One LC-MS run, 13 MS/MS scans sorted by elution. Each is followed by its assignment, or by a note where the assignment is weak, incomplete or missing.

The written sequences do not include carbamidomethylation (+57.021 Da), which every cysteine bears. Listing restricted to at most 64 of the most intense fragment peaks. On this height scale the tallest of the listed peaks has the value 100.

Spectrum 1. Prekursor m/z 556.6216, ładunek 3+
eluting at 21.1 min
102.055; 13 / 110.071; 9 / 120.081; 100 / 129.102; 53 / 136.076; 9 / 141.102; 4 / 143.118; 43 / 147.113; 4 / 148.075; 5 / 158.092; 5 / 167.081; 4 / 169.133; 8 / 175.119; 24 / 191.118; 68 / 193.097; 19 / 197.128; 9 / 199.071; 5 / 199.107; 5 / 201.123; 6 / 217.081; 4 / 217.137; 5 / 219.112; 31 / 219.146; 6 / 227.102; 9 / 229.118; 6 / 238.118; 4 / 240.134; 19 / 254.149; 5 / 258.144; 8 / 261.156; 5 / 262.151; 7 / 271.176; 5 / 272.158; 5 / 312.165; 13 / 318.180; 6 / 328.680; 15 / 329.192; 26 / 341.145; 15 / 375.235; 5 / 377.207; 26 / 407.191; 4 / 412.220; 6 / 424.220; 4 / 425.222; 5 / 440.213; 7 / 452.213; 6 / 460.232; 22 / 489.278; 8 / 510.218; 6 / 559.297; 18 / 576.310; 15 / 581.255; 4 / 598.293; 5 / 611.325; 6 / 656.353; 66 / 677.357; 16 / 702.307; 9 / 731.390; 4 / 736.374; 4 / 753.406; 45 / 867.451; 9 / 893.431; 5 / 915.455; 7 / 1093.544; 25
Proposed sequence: AFVEKPENPPVMPGR
Confidence: 99%
Elemental formula: C75H118N20O21S | Calculated monoisotopic mass: 1666.8501 Da | Error: -4.3 ppm | Intensity explained: 67% | Precursor neutral mass: 1666.843 Da
Peak annotations: Imm-E = 102.055; Imm-F = 120.081; y1-NH3 = 158.092; int. PV-CO = 169.133; y1 = 175.119; a2 = 191.118; int. PV = 197.128; int. PE-CO = 199.107; int. VE-CO = 201.123; b2 = 219.112; int. PE = 227.102; int. VE = 229.118; int. EK-H2O = 240.134; int. EK = 258.144; y3-NH3 = 312.165; b3 = 318.180; y6^2 = 328.680; y3 = 329.192; int. PEN = 341.145; y7^2 = 377.207; int. PPVM = 425.222; y4 = 460.232; y5 = 559.297; y11^2 = 611.325; y6 = 656.353; y7-NH3 = 736.374; y7 = 753.406; y8 = 867.451; b8 = 915.455; y10 = 1093.544

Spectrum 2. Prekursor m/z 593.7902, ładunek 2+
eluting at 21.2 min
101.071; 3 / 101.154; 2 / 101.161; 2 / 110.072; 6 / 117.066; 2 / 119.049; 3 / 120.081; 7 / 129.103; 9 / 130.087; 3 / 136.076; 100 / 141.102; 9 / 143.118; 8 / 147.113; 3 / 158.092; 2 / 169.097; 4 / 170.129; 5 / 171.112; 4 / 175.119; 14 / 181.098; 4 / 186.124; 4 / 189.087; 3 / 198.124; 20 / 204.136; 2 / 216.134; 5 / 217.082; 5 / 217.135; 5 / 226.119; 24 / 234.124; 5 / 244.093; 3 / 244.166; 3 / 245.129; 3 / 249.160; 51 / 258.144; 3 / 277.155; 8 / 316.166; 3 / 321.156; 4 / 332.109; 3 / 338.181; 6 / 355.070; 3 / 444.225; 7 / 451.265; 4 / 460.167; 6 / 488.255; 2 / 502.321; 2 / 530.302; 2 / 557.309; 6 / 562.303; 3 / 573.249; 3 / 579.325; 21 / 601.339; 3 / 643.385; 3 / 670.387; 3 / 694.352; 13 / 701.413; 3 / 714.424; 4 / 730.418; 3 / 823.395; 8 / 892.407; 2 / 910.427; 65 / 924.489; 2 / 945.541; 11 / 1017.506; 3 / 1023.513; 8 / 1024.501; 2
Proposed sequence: YLSEDQIYR
Confidence: 99%
Elemental formula: C53H79N13O18 | Calculated monoisotopic mass: 1185.5666 Da | Error: -0.6 ppm | Intensity explained: 61% | Precursor neutral mass: 1185.566 Da
Peak annotations: Imm-Q = 101.071; Imm-Y = 136.076; y1-NH3 = 158.092; y1 = 175.119; int. SE-CO = 189.087; int. SE = 217.082; int. DQ = 244.093; a2 = 249.160; b2 = 277.155; y2-NH3 = 321.156; int. SED = 332.109; y2 = 338.181; y3 = 451.265; int. SEDQ = 460.167; y4-NH3 = 562.303; y4 = 579.325; y5 = 694.352; y6 = 823.395; y7 = 910.427; y8 = 1023.513

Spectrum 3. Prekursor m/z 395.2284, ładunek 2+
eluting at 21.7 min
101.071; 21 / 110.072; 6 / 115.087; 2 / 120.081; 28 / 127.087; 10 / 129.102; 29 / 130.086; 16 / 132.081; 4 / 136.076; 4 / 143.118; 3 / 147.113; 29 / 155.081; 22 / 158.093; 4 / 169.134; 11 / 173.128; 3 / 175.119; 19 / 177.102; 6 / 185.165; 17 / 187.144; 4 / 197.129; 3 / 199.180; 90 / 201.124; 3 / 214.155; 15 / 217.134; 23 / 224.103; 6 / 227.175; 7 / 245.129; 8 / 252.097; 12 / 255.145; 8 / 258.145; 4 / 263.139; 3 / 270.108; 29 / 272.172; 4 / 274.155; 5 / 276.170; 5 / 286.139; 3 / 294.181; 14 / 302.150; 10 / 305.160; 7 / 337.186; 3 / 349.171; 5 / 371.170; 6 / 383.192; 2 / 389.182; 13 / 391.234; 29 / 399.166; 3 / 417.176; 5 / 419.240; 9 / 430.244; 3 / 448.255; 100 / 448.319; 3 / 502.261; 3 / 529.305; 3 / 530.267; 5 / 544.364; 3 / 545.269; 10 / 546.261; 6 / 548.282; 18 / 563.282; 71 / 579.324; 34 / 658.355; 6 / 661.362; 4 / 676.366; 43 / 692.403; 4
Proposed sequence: IIDGPFK
Confidence: 95%
Elemental formula: C38H60N8O10 | Calculated monoisotopic mass: 788.4432 Da | Error: -1.3 ppm | Intensity explained: 67% | Precursor neutral mass: 788.442 Da
Peak annotations: Imm-F = 120.081; int. GP-CO = 127.087; y1-H2O = 129.102; y1-NH3 = 130.086; y1 = 147.113; int. GP = 155.081; a2 = 199.180; int. PF-CO = 217.134; b2 = 227.175; int. PF = 245.129; int. DGP = 270.108; y2-H2O = 276.170; int. IDG = 286.139; y2 = 294.181; int. GPF = 302.150; int. IDGP = 383.192; y3 = 391.234; int. DGPF = 417.176; y4-H2O = 430.244; y4 = 448.255; y5-H2O = 545.269; y5-NH3 = 546.261; y5 = 563.282; y6-H2O = 658.355; y6 = 676.366

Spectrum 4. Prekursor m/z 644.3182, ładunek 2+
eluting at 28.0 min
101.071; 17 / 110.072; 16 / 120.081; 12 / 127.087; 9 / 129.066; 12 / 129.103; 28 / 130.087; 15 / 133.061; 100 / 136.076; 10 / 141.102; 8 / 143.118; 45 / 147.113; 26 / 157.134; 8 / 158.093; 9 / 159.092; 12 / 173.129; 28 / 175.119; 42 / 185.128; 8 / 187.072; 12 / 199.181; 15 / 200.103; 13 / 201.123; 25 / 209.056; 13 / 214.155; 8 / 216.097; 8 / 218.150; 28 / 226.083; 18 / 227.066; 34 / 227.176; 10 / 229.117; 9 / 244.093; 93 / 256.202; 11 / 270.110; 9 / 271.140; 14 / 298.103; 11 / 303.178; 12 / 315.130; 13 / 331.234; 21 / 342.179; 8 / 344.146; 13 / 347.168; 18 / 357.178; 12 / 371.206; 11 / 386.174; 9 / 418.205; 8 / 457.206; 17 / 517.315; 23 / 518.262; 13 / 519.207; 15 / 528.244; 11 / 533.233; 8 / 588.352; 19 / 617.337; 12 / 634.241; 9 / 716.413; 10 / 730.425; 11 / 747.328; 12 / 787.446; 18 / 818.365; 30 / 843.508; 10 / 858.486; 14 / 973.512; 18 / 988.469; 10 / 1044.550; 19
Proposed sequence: DQADAAQAWLAK
Confidence: 99%
Elemental formula: C56H86N16O19 | Calculated monoisotopic mass: 1286.6255 Da | Error: -2.8 ppm | Intensity explained: 44% | Precursor neutral mass: 1286.622 Da
Peak annotations: Imm-Q = 101.071; y1-H2O = 129.103; y1-NH3 = 130.087; y1 = 147.113; Imm-W = 159.092; y2-NH3 = 201.123; a2 = 216.097; y2 = 218.150; b2-H2O = 226.083; b2-NH3 = 227.066; b2 = 244.093; int. AAQ = 271.140; b3-NH3 = 298.103; b3 = 315.130; y3 = 331.234; int. AAQA = 342.179; int. AWL = 371.206; y4 = 517.315; y5 = 588.352; y6 = 716.413; y7 = 787.446; y8 = 858.486; y9 = 973.512; y10 = 1044.550

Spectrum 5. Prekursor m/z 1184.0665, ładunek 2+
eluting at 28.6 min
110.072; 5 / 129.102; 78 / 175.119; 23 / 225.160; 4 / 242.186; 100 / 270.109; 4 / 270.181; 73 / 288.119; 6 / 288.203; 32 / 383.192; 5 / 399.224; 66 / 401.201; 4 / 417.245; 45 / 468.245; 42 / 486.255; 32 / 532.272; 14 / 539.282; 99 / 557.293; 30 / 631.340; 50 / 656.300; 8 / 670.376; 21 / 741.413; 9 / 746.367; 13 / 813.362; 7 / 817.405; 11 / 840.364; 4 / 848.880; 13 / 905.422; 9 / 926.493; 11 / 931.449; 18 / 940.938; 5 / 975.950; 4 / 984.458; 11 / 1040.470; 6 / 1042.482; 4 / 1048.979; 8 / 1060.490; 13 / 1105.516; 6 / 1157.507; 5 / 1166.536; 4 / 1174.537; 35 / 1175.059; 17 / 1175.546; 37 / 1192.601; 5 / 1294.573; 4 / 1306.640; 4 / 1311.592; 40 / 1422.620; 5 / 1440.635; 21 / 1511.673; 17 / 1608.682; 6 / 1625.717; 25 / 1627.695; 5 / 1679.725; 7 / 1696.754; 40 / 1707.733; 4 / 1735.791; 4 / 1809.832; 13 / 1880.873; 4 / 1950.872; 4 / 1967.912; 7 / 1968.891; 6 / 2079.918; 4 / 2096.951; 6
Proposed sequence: no peptide assigned
Precursor neutral mass: 2366.118 Da

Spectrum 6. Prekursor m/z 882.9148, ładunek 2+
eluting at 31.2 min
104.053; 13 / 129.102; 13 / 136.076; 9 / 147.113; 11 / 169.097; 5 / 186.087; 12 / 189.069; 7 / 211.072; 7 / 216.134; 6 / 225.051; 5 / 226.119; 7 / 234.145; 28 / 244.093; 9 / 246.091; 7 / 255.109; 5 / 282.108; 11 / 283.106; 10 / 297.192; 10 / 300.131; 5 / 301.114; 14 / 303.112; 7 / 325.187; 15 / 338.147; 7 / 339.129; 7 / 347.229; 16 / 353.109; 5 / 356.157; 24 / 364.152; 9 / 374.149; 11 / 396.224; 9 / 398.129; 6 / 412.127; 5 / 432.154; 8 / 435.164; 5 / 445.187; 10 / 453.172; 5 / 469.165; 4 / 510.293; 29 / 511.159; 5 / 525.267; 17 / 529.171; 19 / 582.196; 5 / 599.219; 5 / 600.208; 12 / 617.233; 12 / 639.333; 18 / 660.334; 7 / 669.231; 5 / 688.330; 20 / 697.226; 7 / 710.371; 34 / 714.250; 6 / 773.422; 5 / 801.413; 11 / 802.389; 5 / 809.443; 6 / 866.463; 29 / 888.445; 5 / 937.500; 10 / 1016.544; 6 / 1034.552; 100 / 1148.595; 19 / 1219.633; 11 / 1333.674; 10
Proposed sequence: GDAGMNANPAGVAEYLSK
Confidence: 99%
Elemental formula: C74H117N21O27S | Calculated monoisotopic mass: 1763.8148 Da | Error: +0.1 ppm | Intensity explained: 75% | Precursor neutral mass: 1763.815 Da
Peak annotations: Imm-M = 104.053; y1-H2O = 129.102; Imm-Y = 136.076; y1 = 147.113; int. PA = 169.097; int. NA = 186.087; int. GM = 189.069; y2-H2O = 216.134; int. PAG = 226.119; y2 = 234.145; b3 = 244.093; int. MN = 246.091; b4-H2O = 283.106; int. NAN = 300.131; b4 = 301.114; int. GMN = 303.112; int. PAGV = 325.187; y3 = 347.229; int. AEY = 364.152; int. AGMN = 374.149; int. PAGVA = 396.224; b5 = 432.154; y4 = 510.293; int. PAGVAE = 525.267; b6-NH3 = 529.171; b7-H2O = 599.219; b7-NH3 = 600.208; b7 = 617.233; y5 = 639.333; y6 = 710.371; b8-NH3 = 714.250; y7 = 809.443; y8 = 866.463; y9 = 937.500; y10-H2O = 1016.544; y10 = 1034.552; y11 = 1148.595; y12 = 1219.633; y13 = 1333.674

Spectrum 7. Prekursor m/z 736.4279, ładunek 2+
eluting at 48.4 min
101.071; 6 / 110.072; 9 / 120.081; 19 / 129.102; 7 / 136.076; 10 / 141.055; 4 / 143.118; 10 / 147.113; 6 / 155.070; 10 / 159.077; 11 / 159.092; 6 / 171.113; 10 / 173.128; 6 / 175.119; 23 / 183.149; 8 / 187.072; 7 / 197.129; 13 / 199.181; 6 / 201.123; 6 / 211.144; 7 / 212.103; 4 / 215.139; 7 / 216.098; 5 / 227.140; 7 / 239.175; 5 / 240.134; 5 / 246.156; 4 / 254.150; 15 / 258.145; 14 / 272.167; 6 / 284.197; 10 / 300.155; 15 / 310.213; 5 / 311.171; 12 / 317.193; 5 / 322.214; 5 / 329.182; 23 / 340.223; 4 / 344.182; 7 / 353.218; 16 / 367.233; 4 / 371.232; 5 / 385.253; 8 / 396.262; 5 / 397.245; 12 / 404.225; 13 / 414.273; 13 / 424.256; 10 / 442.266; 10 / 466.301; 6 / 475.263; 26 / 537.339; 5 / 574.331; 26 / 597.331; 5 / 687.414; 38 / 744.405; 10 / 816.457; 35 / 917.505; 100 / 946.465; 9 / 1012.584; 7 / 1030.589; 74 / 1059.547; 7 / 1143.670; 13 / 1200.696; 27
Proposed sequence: ASLGLLTELVASAAR
Confidence: 99%
Elemental formula: C64H114N18O21 | Calculated monoisotopic mass: 1470.8406 Da | Error: +0.4 ppm | Intensity explained: 71% | Precursor neutral mass: 1470.841 Da
Peak annotations: int. LG-CO = 143.118; b2 = 159.077; int. LG = 171.113; int. SL-CO = 173.128; y1 = 175.119; int. LT-H2O = 197.129; int. SL = 201.123; int. LT = 215.139; int. SLG-H2O = 240.134; y2 = 246.156; b3-H2O = 254.150; int. SLG = 258.145; int. LGL = 284.197; b4-H2O = 311.171; y3 = 317.193; b4 = 329.182; int. LTE = 344.182; int. SLGL = 371.232; y4 = 404.225; a5 = 414.273; b5-H2O = 424.256; b5 = 442.266; y5 = 475.263; b6-H2O = 537.339; y6 = 574.331; y7 = 687.414; y8 = 816.457; y9 = 917.505; y10-H2O = 1012.584; y10 = 1030.589; y11 = 1143.670; y12 = 1200.696

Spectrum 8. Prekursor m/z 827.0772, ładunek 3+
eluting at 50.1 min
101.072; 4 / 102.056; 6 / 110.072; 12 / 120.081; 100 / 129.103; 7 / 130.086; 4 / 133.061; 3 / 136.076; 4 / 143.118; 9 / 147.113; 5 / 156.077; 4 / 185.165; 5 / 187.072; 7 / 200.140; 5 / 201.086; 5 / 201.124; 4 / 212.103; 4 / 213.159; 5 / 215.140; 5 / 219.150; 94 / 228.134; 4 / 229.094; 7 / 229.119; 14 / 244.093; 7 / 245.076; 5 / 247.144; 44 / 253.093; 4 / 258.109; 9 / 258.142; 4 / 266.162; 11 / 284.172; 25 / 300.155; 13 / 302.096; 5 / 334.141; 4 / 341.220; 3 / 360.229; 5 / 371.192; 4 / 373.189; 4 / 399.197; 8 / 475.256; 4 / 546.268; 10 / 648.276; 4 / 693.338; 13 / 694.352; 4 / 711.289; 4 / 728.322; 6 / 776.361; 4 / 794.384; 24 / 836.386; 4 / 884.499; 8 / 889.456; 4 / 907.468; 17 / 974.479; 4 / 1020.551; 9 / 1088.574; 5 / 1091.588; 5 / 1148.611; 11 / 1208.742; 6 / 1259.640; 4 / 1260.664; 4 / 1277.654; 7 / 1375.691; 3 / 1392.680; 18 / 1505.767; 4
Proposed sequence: FVLDAAENNIDEGALLTFFDHK
Confidence: 99%
Elemental formula: C113H167N27O36 | Calculated monoisotopic mass: 2478.2067 Da | Error: +1.2 ppm | Intensity explained: 84% | Precursor neutral mass: 2478.210 Da
Peak annotations: Imm-E = 102.056; Imm-H = 110.072; Imm-F = 120.081; y1-H2O = 129.103; y1-NH3 = 130.086; y1 = 147.113; int. VL-CO = 185.165; int. DA = 187.072; int. NI-CO = 200.140; int. AE = 201.086; int. LD-CO = 201.124; int. VL = 213.159; int. LT = 215.140; a2 = 219.150; int. NI = 228.134; int. NN = 229.094; int. LD = 229.119; int. EN = 244.093; int. DE = 245.076; b2 = 247.144; int. DH = 253.093; int. DAA = 258.109; y2-H2O = 266.162; y2 = 284.172; int. LDA = 300.155; b3 = 360.229; int. LDAA = 371.192; y3 = 399.197; b4 = 475.256; y4 = 546.268; y5 = 693.338; y6 = 794.384; y7-H2O = 889.456; y7 = 907.468; y8 = 1020.551; y9 = 1091.588; y10 = 1148.611; y11-H2O = 1259.640; y11 = 1277.654; y12 = 1392.680; y13 = 1505.767

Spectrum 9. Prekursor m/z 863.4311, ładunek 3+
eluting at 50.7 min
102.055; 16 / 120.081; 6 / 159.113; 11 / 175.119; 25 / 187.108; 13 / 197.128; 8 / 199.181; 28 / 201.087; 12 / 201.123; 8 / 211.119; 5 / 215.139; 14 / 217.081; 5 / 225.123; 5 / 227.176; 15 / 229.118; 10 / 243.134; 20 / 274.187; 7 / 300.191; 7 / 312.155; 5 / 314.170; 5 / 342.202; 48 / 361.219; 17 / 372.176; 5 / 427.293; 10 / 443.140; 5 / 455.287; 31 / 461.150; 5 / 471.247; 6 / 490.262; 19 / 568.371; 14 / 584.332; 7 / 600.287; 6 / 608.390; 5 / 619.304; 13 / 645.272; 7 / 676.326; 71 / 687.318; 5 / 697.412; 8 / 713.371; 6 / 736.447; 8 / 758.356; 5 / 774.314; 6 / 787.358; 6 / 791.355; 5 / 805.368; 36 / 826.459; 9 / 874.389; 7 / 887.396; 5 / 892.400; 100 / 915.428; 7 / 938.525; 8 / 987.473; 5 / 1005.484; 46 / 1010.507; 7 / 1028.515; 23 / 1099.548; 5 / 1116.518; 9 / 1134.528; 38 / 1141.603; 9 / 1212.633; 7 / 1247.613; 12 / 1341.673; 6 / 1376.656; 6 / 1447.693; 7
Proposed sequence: LIDLIEESDIAEIEISEGEESVR
Confidence: 99%
Elemental formula: C110H182N26O45 | Calculated monoisotopic mass: 2587.2752 Da | Error: -1.5 ppm | Intensity explained: 87% | Precursor neutral mass: 2587.271 Da
Peak annotations: Imm-E = 102.055; int. SV-CO = 159.113; y1 = 175.119; int. SV = 187.108; a2 = 199.181; int. AE = 201.087; int. IS = 201.123; int. IE-CO = 215.139; int. ES = 217.081; int. IE-H2O = 225.123; b2 = 227.176; int. ID = 229.118; int. IE = 243.134; y2 = 274.187; int. IAE = 314.170; b3 = 342.202; y3 = 361.219; int. IEE = 372.176; a4 = 427.293; b4 = 455.287; int. EESD = 461.150; int. DLIE = 471.247; y4 = 490.262; b5 = 568.371; y5 = 619.304; y6 = 676.326; b6 = 697.412; y7-H2O = 787.358; y7 = 805.368; b7 = 826.459; y8-H2O = 874.389; y8 = 892.400; y9-H2O = 987.473; y9 = 1005.484; b9-H2O = 1010.507; b9 = 1028.515; y10-H2O = 1116.518; y10 = 1134.528; b10 = 1141.603; b11 = 1212.633; y11 = 1247.613; b12 = 1341.673; y12 = 1376.656; y13 = 1447.693

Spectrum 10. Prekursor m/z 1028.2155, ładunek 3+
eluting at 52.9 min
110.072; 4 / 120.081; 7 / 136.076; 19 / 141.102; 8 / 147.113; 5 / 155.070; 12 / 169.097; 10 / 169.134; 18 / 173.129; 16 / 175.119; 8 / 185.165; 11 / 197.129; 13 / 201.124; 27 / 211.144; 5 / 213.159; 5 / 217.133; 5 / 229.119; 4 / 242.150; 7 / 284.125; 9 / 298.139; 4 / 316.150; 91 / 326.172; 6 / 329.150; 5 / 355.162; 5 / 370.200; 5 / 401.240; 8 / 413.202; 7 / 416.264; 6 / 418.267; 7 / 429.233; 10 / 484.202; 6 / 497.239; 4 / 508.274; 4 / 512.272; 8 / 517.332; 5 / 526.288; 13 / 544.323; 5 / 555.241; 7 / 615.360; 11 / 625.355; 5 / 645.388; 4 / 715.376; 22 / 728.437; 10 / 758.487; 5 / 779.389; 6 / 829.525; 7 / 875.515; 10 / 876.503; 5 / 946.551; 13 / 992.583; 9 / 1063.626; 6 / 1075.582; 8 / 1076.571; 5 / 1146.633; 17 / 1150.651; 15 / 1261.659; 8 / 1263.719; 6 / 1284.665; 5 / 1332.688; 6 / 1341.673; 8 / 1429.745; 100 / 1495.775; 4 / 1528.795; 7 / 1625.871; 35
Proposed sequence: VISGSVLYGHEAAGPFAYLSAYALQVSALK
Confidence: 90%
Elemental formula: C144H220N34O41 | Calculated monoisotopic mass: 3081.6175 Da | Error: +2.3 ppm | Intensity explained: 23% | Precursor neutral mass: 3081.625 Da
Peak annotations: Imm-H = 110.072; Imm-F = 120.081; Imm-Y = 136.076; y1 = 147.113; a2 = 185.165; y4-NH3^2 = 201.124; b2 = 213.159; y4-NH3 = 401.240; y4 = 418.267; y5 = 517.332; y6 = 645.388; y7 = 758.487; y8 = 829.525; y9 = 992.583; y10 = 1063.626; y11 = 1150.651; y24-H2O^2 = 1261.659; y12 = 1263.719; b13 = 1284.665; b14 = 1341.673

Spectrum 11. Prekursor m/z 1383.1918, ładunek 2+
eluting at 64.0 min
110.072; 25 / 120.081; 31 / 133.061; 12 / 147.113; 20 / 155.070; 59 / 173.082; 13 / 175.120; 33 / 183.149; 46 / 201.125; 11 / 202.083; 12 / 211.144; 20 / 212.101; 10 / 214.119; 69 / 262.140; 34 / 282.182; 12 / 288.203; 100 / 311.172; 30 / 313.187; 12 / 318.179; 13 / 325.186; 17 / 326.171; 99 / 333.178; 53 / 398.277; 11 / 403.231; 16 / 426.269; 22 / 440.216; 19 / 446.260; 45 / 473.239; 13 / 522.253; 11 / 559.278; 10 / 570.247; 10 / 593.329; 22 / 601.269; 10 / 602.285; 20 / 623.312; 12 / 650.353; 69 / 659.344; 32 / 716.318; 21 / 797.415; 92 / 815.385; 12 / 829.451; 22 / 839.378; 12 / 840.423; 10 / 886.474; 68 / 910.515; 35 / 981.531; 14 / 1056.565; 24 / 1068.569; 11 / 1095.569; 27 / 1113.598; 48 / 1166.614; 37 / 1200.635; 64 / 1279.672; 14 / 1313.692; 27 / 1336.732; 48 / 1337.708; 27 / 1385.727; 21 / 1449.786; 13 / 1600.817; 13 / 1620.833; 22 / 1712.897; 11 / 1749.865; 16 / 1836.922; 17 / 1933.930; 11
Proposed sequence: VNPIDFENSEGNLGLANAIFGFLADK
Confidence: 99%
Elemental formula: C125H189N31O40 | Calculated monoisotopic mass: 2764.3708 Da | Error: -0.6 ppm | Intensity explained: 49% | Precursor neutral mass: 2764.369 Da
Peak annotations: Imm-F = 120.081; y1 = 147.113; b2 = 214.119; y2 = 262.140; b3 = 311.172; int. IFG = 318.179; int. NPI = 325.186; int. PID = 326.171; y3 = 333.178; int. NPID = 440.216; y4 = 446.260; int. PIDF = 473.239; b5-NH3 = 522.253; y5 = 593.329; int. PIDFE = 602.285; y6 = 650.353; y7 = 797.415; b7 = 815.385; y8 = 910.515; y9 = 981.531; y10 = 1095.569; y11 = 1166.614; y13 = 1336.732; y14 = 1449.786; y18 = 1836.922; y19-NH3 = 1933.930

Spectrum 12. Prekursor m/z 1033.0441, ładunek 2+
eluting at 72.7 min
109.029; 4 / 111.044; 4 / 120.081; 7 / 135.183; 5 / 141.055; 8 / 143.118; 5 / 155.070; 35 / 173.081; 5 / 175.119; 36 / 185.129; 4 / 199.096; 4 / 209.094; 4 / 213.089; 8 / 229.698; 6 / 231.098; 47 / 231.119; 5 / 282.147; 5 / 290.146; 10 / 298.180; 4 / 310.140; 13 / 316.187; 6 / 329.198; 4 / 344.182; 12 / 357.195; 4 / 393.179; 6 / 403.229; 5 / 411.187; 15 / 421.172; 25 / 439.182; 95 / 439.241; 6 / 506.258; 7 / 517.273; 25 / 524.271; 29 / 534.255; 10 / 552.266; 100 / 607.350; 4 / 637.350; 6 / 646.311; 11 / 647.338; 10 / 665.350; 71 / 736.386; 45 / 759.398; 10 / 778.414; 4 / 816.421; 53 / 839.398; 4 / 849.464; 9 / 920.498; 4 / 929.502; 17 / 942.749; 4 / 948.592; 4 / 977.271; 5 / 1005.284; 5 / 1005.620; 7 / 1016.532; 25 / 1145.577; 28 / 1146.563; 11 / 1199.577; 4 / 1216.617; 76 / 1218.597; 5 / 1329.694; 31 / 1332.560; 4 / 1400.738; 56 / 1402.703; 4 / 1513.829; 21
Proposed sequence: [-17.0265]-QPTEIIAIAESLGLENIDR
Confidence: 99%
Elemental formula: C90H149N23O32 | Calculated monoisotopic mass: 2064.0739 Da | Error: -0.1 ppm | Intensity explained: 83% | Precursor neutral mass: 2064.074 Da
Peak annotations: y1 = 175.119; int. IA = 185.129; b2 = 209.094; int. TE-H2O = 213.089; int. TE = 231.098; a3 = 282.147; y2 = 290.146; b3 = 310.140; int. TEI = 344.182; y3 = 403.229; a4 = 411.187; b4-H2O = 421.172; b4 = 439.182; y4 = 517.273; a5 = 524.271; b5-H2O = 534.255; b5 = 552.266; y5 = 646.311; b6-H2O = 647.338; b6 = 665.350; b7 = 736.386; y6 = 759.398; y7 = 816.421; b8 = 849.464; b9 = 920.498; y8 = 929.502; y9 = 1016.532; y10 = 1145.577; y11-NH3 = 1199.577; y11 = 1216.617; y12 = 1329.694; y13 = 1400.738; y14 = 1513.829

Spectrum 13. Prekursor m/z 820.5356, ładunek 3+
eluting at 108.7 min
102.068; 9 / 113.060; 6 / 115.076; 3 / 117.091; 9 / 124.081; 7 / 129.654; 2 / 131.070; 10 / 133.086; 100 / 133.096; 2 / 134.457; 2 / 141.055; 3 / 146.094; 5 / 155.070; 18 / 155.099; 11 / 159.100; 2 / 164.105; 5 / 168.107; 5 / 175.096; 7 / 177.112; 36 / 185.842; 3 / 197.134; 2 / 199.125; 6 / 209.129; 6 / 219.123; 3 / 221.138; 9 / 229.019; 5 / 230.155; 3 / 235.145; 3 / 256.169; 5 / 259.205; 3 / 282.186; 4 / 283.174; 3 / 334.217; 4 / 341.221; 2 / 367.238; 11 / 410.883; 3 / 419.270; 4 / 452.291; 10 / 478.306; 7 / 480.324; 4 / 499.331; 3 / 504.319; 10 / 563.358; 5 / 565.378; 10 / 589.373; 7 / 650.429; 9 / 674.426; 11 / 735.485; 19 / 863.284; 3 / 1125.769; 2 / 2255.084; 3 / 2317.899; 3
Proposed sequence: unidentified
Precursor neutral mass: 2458.585 Da

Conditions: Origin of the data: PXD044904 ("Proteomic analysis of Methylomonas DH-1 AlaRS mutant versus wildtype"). Biological source: Methylomonas sp. The sample: strain: DH-1; material: cells; medium: nitrate mineral salts medium with 20% methane. Proteins were proteolysed with trypsin. Spectra were acquired by HCD fragmentation; the instrument was Q Exactive Plus.